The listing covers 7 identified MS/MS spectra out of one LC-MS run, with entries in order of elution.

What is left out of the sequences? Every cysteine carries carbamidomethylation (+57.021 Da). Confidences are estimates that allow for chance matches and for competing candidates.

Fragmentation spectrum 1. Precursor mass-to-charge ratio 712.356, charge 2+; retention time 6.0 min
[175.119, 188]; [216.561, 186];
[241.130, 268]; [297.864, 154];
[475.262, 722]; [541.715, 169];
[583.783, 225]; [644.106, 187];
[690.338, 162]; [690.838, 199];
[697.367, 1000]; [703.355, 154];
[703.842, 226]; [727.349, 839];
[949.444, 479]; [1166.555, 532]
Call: TRPQVDHDAQTR (0.90)
Modifications: none | Monoisotopic mass: 1422.6964 Da | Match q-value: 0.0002 | Species: Frankia alni | Neutral mass: 1422.697 Da
Annotated peaks:
[175.119, 188] = y1; [216.561, 186] = unknown;
[241.130, 268] = b2-17; [297.864, 154] = unknown;
[475.262, 722] = y4; [541.715, 169] = unknown;
[583.783, 225] = y10(2+); [644.106, 187] = unknown;
[690.338, 162] = unknown; [690.838, 199] = unknown;
[697.367, 1000] = b6; [703.355, 154] = p-18(2+);
[703.842, 226] = p-17(2+); [727.349, 839] = y6;
[949.444, 479] = b8; [1166.555, 532] = y10

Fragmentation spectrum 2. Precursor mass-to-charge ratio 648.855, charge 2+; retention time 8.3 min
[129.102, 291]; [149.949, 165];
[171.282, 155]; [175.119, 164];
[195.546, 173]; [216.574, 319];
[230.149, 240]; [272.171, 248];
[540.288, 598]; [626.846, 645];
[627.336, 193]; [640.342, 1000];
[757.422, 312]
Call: TKIEREPGNPR (0.90)
Modifications: none | Monoisotopic mass: 1295.6946 Da | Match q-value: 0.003 | Species: Frankia alni | Neutral mass: 1295.695 Da
Annotated peaks:
[129.102, 291] = unknown; [149.949, 165] = unknown;
[171.282, 155] = unknown; [175.119, 164] = y1;
[195.546, 173] = unknown; [216.574, 319] = unknown;
[230.149, 240] = b2; [272.171, 248] = y2;
[540.288, 598] = y5; [626.846, 645] = unknown;
[627.336, 193] = unknown; [640.342, 1000] = p-17(2+);
[757.422, 312] = b6

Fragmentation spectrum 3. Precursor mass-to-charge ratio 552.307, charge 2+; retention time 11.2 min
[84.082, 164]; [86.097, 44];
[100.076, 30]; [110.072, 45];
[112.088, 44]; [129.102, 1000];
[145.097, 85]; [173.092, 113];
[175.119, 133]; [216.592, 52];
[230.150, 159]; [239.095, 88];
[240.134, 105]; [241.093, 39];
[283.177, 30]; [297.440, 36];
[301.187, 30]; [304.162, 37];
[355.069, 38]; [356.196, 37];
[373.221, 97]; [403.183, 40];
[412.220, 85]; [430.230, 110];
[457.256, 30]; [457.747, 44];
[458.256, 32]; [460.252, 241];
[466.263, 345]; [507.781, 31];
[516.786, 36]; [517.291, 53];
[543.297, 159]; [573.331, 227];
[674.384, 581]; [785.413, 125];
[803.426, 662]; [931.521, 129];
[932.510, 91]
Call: ATKETLSPTR (0.99)
Modifications: none | Monoisotopic mass: 1102.5982 Da | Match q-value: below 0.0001 | Species: Frankia alni | Neutral mass: 1102.599 Da
Annotated peaks:
[84.082, 164] = imm(K-17); [86.097, 44] = imm(L/I);
[100.076, 30] = unknown; [110.072, 45] = unknown;
[112.088, 44] = imm(R-17); [129.102, 1000] = unknown;
[145.097, 85] = a2; [173.092, 113] = b2;
[175.119, 133] = y1; [216.592, 52] = unknown;
[230.150, 159] = int TK; [239.095, 88] = unknown;
[240.134, 105] = unknown; [241.093, 39] = unknown;
[283.177, 30] = b3-18; [297.440, 36] = unknown;
[301.187, 30] = b3; [304.162, 37] = unknown;
[355.069, 38] = unknown; [356.196, 37] = y3-17;
[373.221, 97] = y3; [403.183, 40] = unknown;
[412.220, 85] = b4-18; [430.230, 110] = b4;
[457.256, 30] = y8-18(2+); [457.747, 44] = y8-17(2+);
[458.256, 32] = unknown; [460.252, 241] = y4;
[466.263, 345] = y8(2+); [507.781, 31] = y9-18(2+);
[516.786, 36] = y9(2+); [517.291, 53] = unknown;
[543.297, 159] = p-18(2+); [573.331, 227] = y5;
[674.384, 581] = y6; [785.413, 125] = y7-18;
[803.426, 662] = y7; [931.521, 129] = y8;
[932.510, 91] = unknown

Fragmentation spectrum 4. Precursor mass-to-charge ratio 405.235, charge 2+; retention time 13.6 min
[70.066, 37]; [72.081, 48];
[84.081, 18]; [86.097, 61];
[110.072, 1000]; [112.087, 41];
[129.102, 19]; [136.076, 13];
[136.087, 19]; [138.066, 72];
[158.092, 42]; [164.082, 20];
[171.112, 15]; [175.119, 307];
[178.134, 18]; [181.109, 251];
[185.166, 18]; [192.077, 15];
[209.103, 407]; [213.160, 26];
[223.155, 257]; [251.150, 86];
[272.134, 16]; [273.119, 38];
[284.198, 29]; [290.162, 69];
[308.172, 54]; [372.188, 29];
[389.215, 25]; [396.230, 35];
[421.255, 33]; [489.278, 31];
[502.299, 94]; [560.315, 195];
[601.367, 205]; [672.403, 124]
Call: HAVLVDR (0.99)
Modifications: none | Monoisotopic mass: 808.4555 Da | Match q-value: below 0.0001 | Species: Frankia alni | Neutral mass: 808.455 Da
Annotated peaks:
[70.066, 37] = unknown; [72.081, 48] = imm(V);
[84.081, 18] = unknown; [86.097, 61] = imm(L/I);
[110.072, 1000] = imm(H); [112.087, 41] = imm(R-17);
[129.102, 19] = unknown; [136.076, 13] = unknown;
[136.087, 19] = unknown; [138.066, 72] = unknown;
[158.092, 42] = y1-17; [164.082, 20] = unknown;
[171.112, 15] = int AV; [175.119, 307] = y1;
[178.134, 18] = unknown; [181.109, 251] = a2;
[185.166, 18] = int VL-28; [192.077, 15] = unknown;
[209.103, 407] = b2; [213.160, 26] = int VL;
[223.155, 257] = unknown; [251.150, 86] = unknown;
[272.134, 16] = y2-18; [273.119, 38] = y2-17;
[284.198, 29] = int AVL; [290.162, 69] = b3-18;
[308.172, 54] = b3; [372.188, 29] = y3-17;
[389.215, 25] = y3; [396.230, 35] = p-18(2+);
[421.255, 33] = b4; [489.278, 31] = unknown;
[502.299, 94] = y4; [560.315, 195] = unknown;
[601.367, 205] = y5; [672.403, 124] = y6

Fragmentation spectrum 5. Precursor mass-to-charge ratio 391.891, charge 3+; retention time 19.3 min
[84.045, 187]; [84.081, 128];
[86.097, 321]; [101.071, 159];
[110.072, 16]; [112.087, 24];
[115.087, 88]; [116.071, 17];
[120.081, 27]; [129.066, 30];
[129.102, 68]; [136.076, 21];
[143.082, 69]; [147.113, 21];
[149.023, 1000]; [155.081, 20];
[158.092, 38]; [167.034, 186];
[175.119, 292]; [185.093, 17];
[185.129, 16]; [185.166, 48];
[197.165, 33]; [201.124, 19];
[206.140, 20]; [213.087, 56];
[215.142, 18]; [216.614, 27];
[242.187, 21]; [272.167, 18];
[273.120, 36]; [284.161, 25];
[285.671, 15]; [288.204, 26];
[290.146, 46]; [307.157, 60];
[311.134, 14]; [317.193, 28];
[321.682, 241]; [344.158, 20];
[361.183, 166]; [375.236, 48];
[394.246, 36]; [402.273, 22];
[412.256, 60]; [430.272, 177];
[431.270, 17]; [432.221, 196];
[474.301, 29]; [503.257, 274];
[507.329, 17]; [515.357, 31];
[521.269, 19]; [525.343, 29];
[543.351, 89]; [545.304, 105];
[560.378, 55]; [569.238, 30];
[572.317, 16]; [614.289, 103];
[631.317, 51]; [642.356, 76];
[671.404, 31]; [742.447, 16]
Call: KLSTLQAAADR (0.99)
Modifications: none | Monoisotopic mass: 1172.6513 Da | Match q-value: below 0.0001 | Species: Frankia alni | Neutral mass: 1172.651 Da
Annotated peaks:
[84.045, 187] = imm(Q-17); [84.081, 128] = imm(K-17);
[86.097, 321] = imm(L/I); [101.071, 159] = imm(Q);
[110.072, 16] = unknown; [112.087, 24] = imm(R-17);
[115.087, 88] = unknown; [116.071, 17] = unknown;
[120.081, 27] = unknown; [129.066, 30] = unknown;
[129.102, 68] = unknown; [136.076, 21] = unknown;
[143.082, 69] = unknown; [147.113, 21] = unknown;
[149.023, 1000] = unknown; [155.081, 20] = unknown;
[158.092, 38] = y1-17; [167.034, 186] = unknown;
[175.119, 292] = y1; [185.093, 17] = unknown;
[185.129, 16] = unknown; [185.166, 48] = unknown;
[197.165, 33] = unknown; [201.124, 19] = unknown;
[206.140, 20] = unknown; [213.087, 56] = unknown;
[215.142, 18] = unknown; [216.614, 27] = y4(2+);
[242.187, 21] = b2; [272.167, 18] = unknown;
[273.120, 36] = y2-17; [284.161, 25] = unknown;
[285.671, 15] = unknown; [288.204, 26] = unknown;
[290.146, 46] = y2; [307.157, 60] = y6-18(2+);
[311.134, 14] = unknown; [317.193, 28] = unknown;
[321.682, 241] = unknown; [344.158, 20] = y3-17;
[361.183, 166] = y3; [375.236, 48] = unknown;
[394.246, 36] = unknown; [402.273, 22] = unknown;
[412.256, 60] = b4-18; [430.272, 177] = unknown;
[431.270, 17] = unknown; [432.221, 196] = y4;
[474.301, 29] = unknown; [503.257, 274] = y5;
[507.329, 17] = unknown; [515.357, 31] = a5;
[521.269, 19] = unknown; [525.343, 29] = b5-18;
[543.351, 89] = b5; [545.304, 105] = unknown;
[560.378, 55] = unknown; [569.238, 30] = unknown;
[572.317, 16] = unknown; [614.289, 103] = y6-17;
[631.317, 51] = y6; [642.356, 76] = unknown;
[671.404, 31] = b6; [742.447, 16] = b7

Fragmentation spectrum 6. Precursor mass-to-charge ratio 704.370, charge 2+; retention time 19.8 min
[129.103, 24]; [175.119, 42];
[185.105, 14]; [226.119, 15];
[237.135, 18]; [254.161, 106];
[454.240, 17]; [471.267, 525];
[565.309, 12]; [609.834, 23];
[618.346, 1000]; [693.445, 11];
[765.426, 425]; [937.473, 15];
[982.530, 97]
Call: GDPRPVVTDPQAR (0.90)
Modifications: none | Monoisotopic mass: 1406.7266 Da | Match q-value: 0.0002 | Species: Frankia alni | Neutral mass: 1406.725 Da
Annotated peaks:
[129.103, 24] = unknown; [175.119, 42] = y1;
[185.105, 14] = unknown; [226.119, 15] = int PQ;
[237.135, 18] = unknown; [254.161, 106] = int PR;
[454.240, 17] = y4-17; [471.267, 525] = y4;
[565.309, 12] = unknown; [609.834, 23] = y11-17(2+);
[618.346, 1000] = y11(2+); [693.445, 11] = unknown;
[765.426, 425] = unknown; [937.473, 15] = b9;
[982.530, 97] = y9

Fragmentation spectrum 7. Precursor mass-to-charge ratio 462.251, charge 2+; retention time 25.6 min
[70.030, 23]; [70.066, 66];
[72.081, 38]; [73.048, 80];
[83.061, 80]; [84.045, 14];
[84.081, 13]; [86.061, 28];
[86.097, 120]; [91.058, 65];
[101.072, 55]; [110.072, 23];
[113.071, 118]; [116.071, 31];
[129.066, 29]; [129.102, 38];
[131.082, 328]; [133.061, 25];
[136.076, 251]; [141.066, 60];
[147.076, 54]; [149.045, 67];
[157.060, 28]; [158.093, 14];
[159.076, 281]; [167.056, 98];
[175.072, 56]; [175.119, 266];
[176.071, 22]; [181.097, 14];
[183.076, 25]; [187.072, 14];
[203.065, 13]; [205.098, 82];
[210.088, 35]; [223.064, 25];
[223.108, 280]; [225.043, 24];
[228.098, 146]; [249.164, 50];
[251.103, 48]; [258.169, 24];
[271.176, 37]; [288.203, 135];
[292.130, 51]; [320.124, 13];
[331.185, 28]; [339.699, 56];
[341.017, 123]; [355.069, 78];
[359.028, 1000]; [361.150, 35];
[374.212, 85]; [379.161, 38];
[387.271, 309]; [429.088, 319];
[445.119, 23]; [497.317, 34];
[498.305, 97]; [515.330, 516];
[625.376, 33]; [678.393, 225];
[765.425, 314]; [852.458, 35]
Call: ASSYQVLR (0.99)
Modifications: none | Monoisotopic mass: 922.4872 Da | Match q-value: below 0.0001 | Species: Frankia alni | Neutral mass: 922.487 Da
Annotated peaks:
[70.030, 23] = unknown; [70.066, 66] = unknown;
[72.081, 38] = imm(V); [73.048, 80] = unknown;
[83.061, 80] = unknown; [84.045, 14] = imm(Q-17);
[84.081, 13] = unknown; [86.061, 28] = unknown;
[86.097, 120] = imm(L/I); [91.058, 65] = unknown;
[101.072, 55] = imm(Q); [110.072, 23] = unknown;
[113.071, 118] = unknown; [116.071, 31] = unknown;
[129.066, 29] = unknown; [129.102, 38] = unknown;
[131.082, 328] = a2; [133.061, 25] = unknown;
[136.076, 251] = imm(Y); [141.066, 60] = b2-18;
[147.076, 54] = int SS-28; [149.045, 67] = unknown;
[157.060, 28] = int SS-18; [158.093, 14] = y1-17;
[159.076, 281] = b2; [167.056, 98] = unknown;
[175.072, 56] = int SS; [175.119, 266] = y1;
[176.071, 22] = unknown; [181.097, 14] = unknown;
[183.076, 25] = unknown; [187.072, 14] = unknown;
[203.065, 13] = unknown; [205.098, 82] = unknown;
[210.088, 35] = unknown; [223.064, 25] = unknown;
[223.108, 280] = int SY-28; [225.043, 24] = unknown;
[228.098, 146] = b3-18; [249.164, 50] = unknown;
[251.103, 48] = int SY; [258.169, 24] = y4(2+);
[271.176, 37] = y2-17; [288.203, 135] = y2;
[292.130, 51] = int YQ; [320.124, 13] = unknown;
[331.185, 28] = y5-17(2+); [339.699, 56] = y5(2+);
[341.017, 123] = unknown; [355.069, 78] = unknown;
[359.028, 1000] = unknown; [361.150, 35] = int SYQ-18;
[374.212, 85] = y6-18(2+); [379.161, 38] = int SYQ;
[387.271, 309] = y3; [429.088, 319] = unknown;
[445.119, 23] = unknown; [497.317, 34] = y4-18;
[498.305, 97] = y4-17; [515.330, 516] = y4;
[625.376, 33] = unknown; [678.393, 225] = y5;
[765.425, 314] = y6; [852.458, 35] = y7

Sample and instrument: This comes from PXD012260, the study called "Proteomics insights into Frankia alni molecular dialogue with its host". Species of origin: Frankia alni ACN14a. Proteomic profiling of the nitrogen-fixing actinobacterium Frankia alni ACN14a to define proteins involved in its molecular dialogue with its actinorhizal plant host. Protease used: trypsin. The data come from Q Exactive.